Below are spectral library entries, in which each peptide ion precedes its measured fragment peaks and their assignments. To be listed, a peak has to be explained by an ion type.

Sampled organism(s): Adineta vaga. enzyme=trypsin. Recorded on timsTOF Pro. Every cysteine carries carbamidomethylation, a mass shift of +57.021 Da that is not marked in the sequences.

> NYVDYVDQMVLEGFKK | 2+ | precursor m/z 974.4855
250.118 59 a2
278.114 56 b2
360.159 14 b3-NH3
377.181 100 b3
378.168 20 int(YVD)
474.198 9 b4-H2O
475.180 11 b4-NH3
479.299 56 y4
492.211 80 b4
608.342 53 y5
627.278 32 a5
655.272 60 b5
721.426 72 y6
726.345 18 a6
728.884 16 y12++
737.309 13 b6-NH3
754.341 30 b6
786.396 18 y13++
786.898 22 y13++ M+1
820.489 35 y7
835.926 56 y14++
851.352 9 b7-H2O
869.374 18 b7
951.535 39 y8
965.970 40 prec-NH3++
997.423 14 b8
1062.576 9 y9-NH3
1079.591 28 y9
1194.615 54 y10
1293.687 27 y11
1571.779 21 y13
Posterior probability: 0.99

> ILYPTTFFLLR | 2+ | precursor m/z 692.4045
227.178 7 b2
261.126 2 int(YP)
401.289 3 y3
488.786 3 y8-H2O++
489.290 3 y8-H2O++ M+1
497.792 33 y8++
548.356 14 y4
579.323 28 y9++
678.400 3 y5-NH3
695.424 21 y5
796.470 35 y6
897.519 33 y7
994.572 100 y8
1140.624 2 y9-NH3
1157.641 21 y9
1270.714 4 y10
Posterior probability: 0.99